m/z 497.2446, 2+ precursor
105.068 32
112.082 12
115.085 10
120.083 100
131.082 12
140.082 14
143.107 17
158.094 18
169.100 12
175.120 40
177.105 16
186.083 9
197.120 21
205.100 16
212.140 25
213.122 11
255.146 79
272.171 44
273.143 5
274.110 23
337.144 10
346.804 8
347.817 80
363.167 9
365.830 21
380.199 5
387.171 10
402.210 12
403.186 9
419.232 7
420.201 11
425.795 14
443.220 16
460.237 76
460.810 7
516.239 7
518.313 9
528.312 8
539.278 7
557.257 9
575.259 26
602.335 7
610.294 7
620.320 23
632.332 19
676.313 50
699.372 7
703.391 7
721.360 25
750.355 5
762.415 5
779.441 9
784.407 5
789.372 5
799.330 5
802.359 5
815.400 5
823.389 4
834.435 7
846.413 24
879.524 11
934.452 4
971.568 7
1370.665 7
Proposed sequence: FGLTDGMPR (99%)
Mods: none
Calculated monoisotopic mass: 992.4750 Da
Error: -0.3 ppm
Bonds covered: 7 of 8
Protein match: RNA polymerase sigma factor SigA (sigA, Q8NPA3)
Position in protein: 449-457
Protein's organism: Corynebacterium glutamicum
Stretches of unproven order: G6-M7
Explained peaks:
120.083	imm(F)
158.094	y1-17
175.120	y1
177.105	a2
205.100	b2
255.146	y2-17
272.171	y2
419.232	b4
460.237	y4
516.239	b5-18
557.257	y5-18
575.259	y5
676.313	y6
846.413	y8

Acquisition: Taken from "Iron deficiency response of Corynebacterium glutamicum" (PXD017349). Biological source: Corynebacterium glutamicum ATCC 13032. The study examines how the soil bacterium Corynebacterium glutamicum adjusts its proteome to iron limitation during growth in glucose minimal medium. Wild-type cells were grown with regular (36 µM) or low (1 µM) iron in biological triplicates, with technical replicates, and harvested in late exponential phase. They were analysed by shotgun nanoLC-MS/MS and SWATH-MS quantification. Peptides were generated by digestion with trypsin. MS instrument: TripleTOF 6600.